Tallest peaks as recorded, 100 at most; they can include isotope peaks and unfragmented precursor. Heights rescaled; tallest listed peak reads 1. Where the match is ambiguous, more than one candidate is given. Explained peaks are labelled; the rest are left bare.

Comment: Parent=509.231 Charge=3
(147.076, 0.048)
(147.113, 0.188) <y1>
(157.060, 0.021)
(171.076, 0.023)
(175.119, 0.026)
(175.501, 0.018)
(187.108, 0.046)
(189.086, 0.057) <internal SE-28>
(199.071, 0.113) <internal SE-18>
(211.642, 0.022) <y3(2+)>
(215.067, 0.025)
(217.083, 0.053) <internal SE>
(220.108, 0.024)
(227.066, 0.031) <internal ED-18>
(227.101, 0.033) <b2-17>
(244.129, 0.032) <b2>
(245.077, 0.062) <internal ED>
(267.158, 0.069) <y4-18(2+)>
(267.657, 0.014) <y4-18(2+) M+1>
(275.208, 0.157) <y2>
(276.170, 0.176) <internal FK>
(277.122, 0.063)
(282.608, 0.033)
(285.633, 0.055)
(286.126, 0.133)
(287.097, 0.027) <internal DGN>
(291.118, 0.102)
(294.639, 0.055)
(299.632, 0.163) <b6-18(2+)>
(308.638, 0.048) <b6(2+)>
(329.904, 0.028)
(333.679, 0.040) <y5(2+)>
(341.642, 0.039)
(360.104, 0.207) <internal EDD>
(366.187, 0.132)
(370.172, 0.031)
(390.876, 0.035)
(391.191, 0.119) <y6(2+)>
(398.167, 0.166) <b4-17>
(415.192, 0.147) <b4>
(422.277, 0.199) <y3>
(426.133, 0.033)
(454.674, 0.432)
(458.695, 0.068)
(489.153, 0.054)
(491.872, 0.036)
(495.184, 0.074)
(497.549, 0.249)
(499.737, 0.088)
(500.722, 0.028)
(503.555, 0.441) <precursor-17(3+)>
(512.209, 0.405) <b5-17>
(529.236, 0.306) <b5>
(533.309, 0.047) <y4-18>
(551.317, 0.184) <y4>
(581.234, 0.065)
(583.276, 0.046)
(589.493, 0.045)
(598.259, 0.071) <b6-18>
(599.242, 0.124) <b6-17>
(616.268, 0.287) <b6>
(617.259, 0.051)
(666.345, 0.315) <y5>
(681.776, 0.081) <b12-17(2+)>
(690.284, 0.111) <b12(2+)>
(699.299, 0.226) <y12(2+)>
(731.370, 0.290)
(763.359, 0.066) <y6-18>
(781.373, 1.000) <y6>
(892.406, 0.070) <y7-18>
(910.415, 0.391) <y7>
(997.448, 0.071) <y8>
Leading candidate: KDGNNSEDDEFKK
Match probability: 0.99
Formula: C62H96N18O27
Theoretical neutral mass: 1524.6692 Da
Intensity explained: 72%
Cleavages seen: 11 of 12
Observed mass: 1524.671 Da
Order not fixed by the main ion series: G3-N4

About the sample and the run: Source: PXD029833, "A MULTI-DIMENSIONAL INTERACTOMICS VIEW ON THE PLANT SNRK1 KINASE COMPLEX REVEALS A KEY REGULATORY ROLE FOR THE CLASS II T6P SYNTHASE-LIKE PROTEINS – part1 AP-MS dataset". The analysed material came from Arabidopsis thaliana. The protease here was trypsin.